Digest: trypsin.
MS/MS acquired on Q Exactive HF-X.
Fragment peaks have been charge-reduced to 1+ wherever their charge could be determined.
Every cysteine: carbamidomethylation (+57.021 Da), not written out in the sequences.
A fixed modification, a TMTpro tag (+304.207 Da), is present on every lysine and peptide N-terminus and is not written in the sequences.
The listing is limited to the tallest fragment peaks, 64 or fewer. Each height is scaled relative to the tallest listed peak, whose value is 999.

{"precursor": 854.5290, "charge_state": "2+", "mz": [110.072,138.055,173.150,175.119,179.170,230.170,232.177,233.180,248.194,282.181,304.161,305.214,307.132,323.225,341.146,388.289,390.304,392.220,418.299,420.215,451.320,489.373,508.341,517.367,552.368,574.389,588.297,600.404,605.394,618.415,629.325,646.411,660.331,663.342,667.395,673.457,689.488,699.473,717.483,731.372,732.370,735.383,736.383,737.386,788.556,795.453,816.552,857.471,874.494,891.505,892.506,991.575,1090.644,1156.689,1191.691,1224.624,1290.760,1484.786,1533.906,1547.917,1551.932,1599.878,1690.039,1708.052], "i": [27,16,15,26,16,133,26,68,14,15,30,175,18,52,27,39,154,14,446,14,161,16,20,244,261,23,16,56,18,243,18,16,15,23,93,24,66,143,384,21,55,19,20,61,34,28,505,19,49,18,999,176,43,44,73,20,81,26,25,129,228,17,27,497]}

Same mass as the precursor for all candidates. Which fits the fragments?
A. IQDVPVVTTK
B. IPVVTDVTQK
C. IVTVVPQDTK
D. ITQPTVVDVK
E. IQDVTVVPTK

Candidate C: IVTVVPQDTK. b and y ions that find a matching peak: 5 for A, 3 for B, 15 for C, 3 for D and 5 for E.

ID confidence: 99%
Ion assignments: y5 892.506 | b5 816.552 | precursor 1708.052 | b1 418.299 | b4 717.483 | y2 552.368 | b2 517.367 | b3 618.415 | y6 991.575 | tag ion 305.214 | y1 451.320 | a1 390.304 | b4-H2O 699.473 | y3 667.395 | y9 1290.760 | y8 1191.691 | a4 689.488 | b3-H2O 600.404 | y5-H2O 874.494 | b8 1156.689 | y7 1090.644 | a5 788.556 | y4 795.453 | internal PQD 341.146 | a2 489.373